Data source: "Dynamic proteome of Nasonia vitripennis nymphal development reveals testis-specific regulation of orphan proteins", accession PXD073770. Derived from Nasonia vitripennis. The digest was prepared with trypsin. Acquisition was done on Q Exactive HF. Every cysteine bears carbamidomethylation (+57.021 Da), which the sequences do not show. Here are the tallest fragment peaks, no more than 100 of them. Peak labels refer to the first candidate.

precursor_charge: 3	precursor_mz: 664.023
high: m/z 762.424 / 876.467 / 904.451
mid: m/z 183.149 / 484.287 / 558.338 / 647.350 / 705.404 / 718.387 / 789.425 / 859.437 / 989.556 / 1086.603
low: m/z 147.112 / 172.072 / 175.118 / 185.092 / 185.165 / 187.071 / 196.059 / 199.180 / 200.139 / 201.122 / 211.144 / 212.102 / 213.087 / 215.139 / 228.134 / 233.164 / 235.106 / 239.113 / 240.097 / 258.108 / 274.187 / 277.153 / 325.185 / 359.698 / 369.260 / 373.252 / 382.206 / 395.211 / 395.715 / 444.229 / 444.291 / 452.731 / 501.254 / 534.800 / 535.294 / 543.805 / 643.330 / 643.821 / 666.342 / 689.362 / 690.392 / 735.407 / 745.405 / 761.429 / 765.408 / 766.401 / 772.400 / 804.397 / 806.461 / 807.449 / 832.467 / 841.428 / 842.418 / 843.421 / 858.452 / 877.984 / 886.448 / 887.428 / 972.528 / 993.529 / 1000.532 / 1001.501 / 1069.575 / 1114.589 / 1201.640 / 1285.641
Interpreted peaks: 175.12 (y1 +R); 274.19 (y2 +V); 373.25 (y3 +V); 444.29 (y4 +A); 558.34 (y5 +N); 705.40 (y6 +F); 762.42 (y7 +G); 876.47 (y8 +N); 989.56 (y9 +L); 1086.60 (y10 +P); 543.81 (y10 2+); 1201.64 (y11 +D); 369.26 (b3 +RIV); 484.29 (b4 +D); 647.35 (b5 +Y); 718.39 (b6 +A); 359.70 (b6 2+); 789.43 (b7 +A); 395.21 (b7 2+); 904.45 (b8 +D); 452.73 (b8 2+); 1001.50 (b9 +P); 501.25 (b9 2+); 1114.59 (b10 +L); 1285.64 (b12 +NG); 643.33 (b12 2+); 745.41 (y7-NH3); 859.44 (y8-NH3); 972.53 (y9-NH3); 1069.58 (y10-NH3); 535.29 (y10-NH3 2+); 772.40 (b7-NH3); 886.45 (b8-H2O); 887.43 (b8-NH3); 690.39 (a6); 761.43 (a7); 172.07 (int(NG)); 183.15 (int(PL-CO)); 185.09 (int(DP-CO)); 187.07 (int(AD)); 200.14 (int(LN-CO)); 211.14 (int(PL)); 213.09 (int(DP)); 228.13 (int(LN)); 235.11 (int(YA)); 258.11 (int(AAD)); 325.19 (int(PLN)); 382.21 (int(PLNG))
Best hit: RIVDYAADPLNGFNAVVR - 0.99
PTMs: none | Molecular formula: C89H140N26O26 | Calculated monoisotopic mass: 1989.0432 Da | Protein match: Uncharacterized protein (100122638, A0A7M7QGX3) | Measured neutral mass: 1989.047 Da